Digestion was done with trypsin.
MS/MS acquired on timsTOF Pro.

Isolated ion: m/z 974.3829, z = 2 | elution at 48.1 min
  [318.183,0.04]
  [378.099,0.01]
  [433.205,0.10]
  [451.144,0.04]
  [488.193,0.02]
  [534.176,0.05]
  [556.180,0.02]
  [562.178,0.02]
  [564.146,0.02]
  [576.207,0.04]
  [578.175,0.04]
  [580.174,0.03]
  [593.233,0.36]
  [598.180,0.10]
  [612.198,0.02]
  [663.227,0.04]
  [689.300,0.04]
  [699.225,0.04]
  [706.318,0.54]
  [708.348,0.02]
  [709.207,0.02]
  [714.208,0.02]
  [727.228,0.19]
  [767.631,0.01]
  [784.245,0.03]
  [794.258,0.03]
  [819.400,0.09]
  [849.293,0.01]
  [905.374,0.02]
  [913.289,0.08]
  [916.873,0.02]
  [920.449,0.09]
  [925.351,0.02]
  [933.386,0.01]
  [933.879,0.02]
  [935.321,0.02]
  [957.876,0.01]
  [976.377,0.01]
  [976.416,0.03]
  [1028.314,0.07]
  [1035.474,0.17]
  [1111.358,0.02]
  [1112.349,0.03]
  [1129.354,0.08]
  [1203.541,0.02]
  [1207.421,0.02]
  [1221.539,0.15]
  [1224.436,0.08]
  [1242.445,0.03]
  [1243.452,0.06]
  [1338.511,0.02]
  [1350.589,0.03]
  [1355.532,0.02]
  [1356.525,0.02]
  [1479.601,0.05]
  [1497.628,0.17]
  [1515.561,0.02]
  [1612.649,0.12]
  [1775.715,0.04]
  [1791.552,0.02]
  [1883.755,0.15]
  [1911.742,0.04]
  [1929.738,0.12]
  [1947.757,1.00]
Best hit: DGYDM(ox)EGEDTILC(cam)DNGK (confident, 99%)
Molecular formula: C77H118N20O35S2
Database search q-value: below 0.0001
Source protein: Complement factor H (A0A8C9YDB2)
Identified fragments: 318.183 -> y3+, 433.205 -> y4+, 593.233 -> y5+, 706.318 -> y6+, 819.400 -> y7+, 920.449 -> y8+, 1035.474 -> y9+, 1221.539 -> y11+, 1350.589 -> y12+, 1497.628 -> y13+, 1612.649 -> y14+, 1775.715 -> y15+, 916.873 -> y16++, 451.144 -> b4+, 598.180 -> b5+, 727.228 -> b6+, 784.245 -> b7+, 913.289 -> b8+, 1028.314 -> b9+, 1129.354 -> b10+, 1242.445 -> b11+, 1355.532 -> b12+, 1515.561 -> b13+, 576.207 -> y5-NH3+, 689.300 -> y6-NH3+, 1203.541 -> y11-H2O+, 1479.601 -> y13-H2O+, 580.174 -> b5-H2O+, 663.227 -> b6-CH4SO+, 709.207 -> b6-H2O+, 849.293 -> b8-CH4SO+, 1111.358 -> b10-H2O+, 1224.436 -> b11-H2O+, 699.225 -> a6+, 1947.757 -> p+, 1356.525 -> b12+ M+1